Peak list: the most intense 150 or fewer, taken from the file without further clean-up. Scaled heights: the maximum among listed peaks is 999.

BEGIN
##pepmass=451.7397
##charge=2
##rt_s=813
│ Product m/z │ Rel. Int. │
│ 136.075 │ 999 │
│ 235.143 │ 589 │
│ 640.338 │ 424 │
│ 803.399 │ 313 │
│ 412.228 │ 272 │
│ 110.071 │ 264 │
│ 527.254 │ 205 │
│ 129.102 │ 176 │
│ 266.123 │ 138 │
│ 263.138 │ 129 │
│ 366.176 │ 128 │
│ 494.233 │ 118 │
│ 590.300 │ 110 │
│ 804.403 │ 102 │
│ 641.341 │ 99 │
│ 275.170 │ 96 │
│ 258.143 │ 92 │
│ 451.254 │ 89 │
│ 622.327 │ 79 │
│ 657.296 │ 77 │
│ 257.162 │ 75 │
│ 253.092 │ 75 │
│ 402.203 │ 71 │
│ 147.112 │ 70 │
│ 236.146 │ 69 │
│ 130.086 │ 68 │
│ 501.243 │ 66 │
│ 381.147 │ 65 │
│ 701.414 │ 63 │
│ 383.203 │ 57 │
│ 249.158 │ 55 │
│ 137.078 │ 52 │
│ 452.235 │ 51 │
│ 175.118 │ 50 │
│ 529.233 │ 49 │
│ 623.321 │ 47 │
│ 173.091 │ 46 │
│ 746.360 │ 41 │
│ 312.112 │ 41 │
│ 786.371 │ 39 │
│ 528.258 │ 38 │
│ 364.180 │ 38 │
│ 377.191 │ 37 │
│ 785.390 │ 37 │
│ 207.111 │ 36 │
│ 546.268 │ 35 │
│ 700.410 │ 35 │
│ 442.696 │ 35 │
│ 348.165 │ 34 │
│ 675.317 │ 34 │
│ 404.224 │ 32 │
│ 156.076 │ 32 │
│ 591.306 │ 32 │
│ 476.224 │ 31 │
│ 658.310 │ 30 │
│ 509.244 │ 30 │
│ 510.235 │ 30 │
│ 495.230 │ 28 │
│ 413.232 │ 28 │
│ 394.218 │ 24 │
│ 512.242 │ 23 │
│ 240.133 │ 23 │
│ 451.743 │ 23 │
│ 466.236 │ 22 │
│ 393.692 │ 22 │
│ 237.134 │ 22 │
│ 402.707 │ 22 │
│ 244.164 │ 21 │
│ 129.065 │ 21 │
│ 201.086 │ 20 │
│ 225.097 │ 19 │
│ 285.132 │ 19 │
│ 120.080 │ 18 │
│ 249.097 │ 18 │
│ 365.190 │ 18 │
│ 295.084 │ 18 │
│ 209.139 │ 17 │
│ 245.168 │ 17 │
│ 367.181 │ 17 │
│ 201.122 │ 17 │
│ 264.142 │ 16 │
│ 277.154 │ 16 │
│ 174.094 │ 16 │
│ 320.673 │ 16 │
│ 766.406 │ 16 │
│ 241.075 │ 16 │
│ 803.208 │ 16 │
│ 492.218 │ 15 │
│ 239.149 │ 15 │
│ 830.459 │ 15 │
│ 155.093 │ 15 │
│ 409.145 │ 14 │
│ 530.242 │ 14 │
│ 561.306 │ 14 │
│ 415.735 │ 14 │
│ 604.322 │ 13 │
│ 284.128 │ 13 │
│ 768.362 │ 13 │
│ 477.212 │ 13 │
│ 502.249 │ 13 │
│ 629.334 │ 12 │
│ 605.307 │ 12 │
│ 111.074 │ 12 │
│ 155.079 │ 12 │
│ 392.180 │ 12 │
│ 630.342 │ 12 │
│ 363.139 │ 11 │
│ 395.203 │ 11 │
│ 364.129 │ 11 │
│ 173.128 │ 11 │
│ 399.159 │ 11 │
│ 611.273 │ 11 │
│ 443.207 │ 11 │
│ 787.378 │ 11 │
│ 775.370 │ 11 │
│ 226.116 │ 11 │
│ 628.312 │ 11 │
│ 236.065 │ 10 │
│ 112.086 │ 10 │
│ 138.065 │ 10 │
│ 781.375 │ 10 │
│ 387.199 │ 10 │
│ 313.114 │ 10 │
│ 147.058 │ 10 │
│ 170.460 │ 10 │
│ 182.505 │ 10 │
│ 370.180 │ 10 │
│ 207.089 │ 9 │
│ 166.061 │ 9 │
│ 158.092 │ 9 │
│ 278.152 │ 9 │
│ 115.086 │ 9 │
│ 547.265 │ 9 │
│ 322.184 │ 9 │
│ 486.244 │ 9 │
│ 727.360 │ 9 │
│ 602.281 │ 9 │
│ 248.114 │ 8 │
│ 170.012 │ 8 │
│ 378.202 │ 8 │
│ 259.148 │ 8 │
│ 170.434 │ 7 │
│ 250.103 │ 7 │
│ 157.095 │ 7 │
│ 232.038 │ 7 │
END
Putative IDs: {"VYLDHQK": 0.99}
Mods: none
Calculated mass: 901.4658 Da
Precursor mass error: -1.0 ppm
Backbone bonds with an ion: 6 of 6
Neutral mass: 901.465 Da
Assigned peaks: H immonium 110.071, H immonium M+1 111.074, y1-H2O 129.102, y1-NH3 130.086, Y immonium 136.075, Y immonium M+1 137.078, y1 147.112, internal DH-CO 225.097, a2 235.143, a2 M+1 236.146, internal YL-CO 249.158, internal DH 253.092, y2-H2O 257.162, y2-NH3 258.143, y2-NH3 M+1 259.148, b2 263.138, b2 M+1 264.142, internal HQ 266.123, y2 275.170, internal YL 277.154, y5²⁺ 320.673, internal LDH 366.176, internal LDH M+1 367.181, internal DHQ 381.147, internal YLD 392.180, y6-NH3²⁺ 393.692, y3-H2O 394.218, y3-NH3 395.203, y6²⁺ 402.203, y6²⁺ M+1 402.707, y3 412.228, y3 M+1 413.232, internal LDHQ 494.233, y4-H2O 509.244, y4 527.254, y4 M+1 528.258, y5-H2O 622.327, y5 640.338, y5 M+1 641.341, y6-H2O 785.390, y6-NH3 786.371, y6-NH3 M+1 787.378, y6 803.399, y6 M+1 804.403

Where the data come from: Digestion was done with trypsin. Peptides were fragmented with HCD and the spectra were recorded on Orbitrap Exploris 480.